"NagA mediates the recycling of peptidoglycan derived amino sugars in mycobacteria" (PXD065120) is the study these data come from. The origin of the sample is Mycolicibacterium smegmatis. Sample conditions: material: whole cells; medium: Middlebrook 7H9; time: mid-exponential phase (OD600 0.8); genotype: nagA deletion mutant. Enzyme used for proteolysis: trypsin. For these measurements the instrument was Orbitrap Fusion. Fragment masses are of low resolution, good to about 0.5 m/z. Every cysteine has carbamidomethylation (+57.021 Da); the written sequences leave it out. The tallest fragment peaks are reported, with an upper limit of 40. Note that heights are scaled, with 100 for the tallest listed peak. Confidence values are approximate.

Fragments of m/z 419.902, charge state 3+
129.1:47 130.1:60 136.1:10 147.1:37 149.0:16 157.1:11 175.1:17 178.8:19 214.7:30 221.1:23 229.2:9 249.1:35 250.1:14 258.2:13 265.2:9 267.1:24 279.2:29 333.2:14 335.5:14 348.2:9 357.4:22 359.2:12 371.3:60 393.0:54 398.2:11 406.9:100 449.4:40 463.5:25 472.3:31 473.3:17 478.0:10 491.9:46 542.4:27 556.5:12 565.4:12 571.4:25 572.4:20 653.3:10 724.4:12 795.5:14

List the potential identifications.
RRDELAALGEK
Assignment confidence: 99%
Close rivals: none

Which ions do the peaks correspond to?
129.1 a1 or y1-18, 147.1 y1, 157.1 b2^2, 214.7 b3^2, 258.2 y2-18, 279.2 b4^2, 333.2 y3, 371.3 b6^2, 406.9 b7^2, 463.5 b8^2, 491.9 b9^2, 556.5 b10^2

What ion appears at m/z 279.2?
m/z 279.2 is labelled b4^2, which refers to the first 4 residues (RRDE), charge 2+.

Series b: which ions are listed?
b2, b3, b4, b6, b7, b8, b9 and b10.